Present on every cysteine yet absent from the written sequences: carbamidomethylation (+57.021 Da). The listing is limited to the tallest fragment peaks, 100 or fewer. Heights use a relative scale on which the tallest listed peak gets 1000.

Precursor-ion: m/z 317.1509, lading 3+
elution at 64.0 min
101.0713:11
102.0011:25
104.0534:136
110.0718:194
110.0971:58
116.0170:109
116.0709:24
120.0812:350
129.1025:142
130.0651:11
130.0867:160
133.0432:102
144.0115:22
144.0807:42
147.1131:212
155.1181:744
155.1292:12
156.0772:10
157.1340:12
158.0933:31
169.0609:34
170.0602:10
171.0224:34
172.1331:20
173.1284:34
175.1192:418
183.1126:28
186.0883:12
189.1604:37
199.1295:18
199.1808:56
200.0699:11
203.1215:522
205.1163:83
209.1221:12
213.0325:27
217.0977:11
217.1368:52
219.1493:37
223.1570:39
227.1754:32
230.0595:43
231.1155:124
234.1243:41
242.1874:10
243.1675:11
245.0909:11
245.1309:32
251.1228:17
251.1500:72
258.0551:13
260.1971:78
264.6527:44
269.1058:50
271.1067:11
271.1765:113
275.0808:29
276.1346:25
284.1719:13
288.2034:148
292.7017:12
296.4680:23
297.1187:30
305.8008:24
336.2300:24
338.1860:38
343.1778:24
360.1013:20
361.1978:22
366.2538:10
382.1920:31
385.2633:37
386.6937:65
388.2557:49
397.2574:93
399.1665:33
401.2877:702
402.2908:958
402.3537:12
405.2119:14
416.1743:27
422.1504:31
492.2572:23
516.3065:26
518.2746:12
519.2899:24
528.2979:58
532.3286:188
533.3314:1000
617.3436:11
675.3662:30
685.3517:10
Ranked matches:
1) CNFMHLK (likely)
Neutral mass: 948.431 Da
Peak annotations: 147.1131 [y1]; 260.1971 [y2]; 397.2574 [y3]; 199.1295 [y3^2]; 528.2979 [y4]; 264.6527 [y4^2]; 675.3662 [y5]; 338.1860 [y5^2]; 275.0808 [b2]; 422.1504 [b3]; 129.1025 [y1-H2O]; 130.0867 [y1-NH3]; 242.1874 [y2-H2O]; 243.1675 [y2-NH3]; 386.6937 [y6-NH3^2]; 258.0551 [b2-NH3]; 133.0432 [a1]; 104.0534 [imm. M]; 110.0718 [imm. H]; 120.0812 [imm. F]

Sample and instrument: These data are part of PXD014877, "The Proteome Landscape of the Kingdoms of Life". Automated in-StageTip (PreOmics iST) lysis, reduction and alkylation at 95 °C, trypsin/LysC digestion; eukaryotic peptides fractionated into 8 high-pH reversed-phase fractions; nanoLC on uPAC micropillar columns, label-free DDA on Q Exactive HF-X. Sample details: organism: Gallus gallus; fraction: high-pH fraction 7. enzyme=trypsin. Precursors were fragmented using HCD.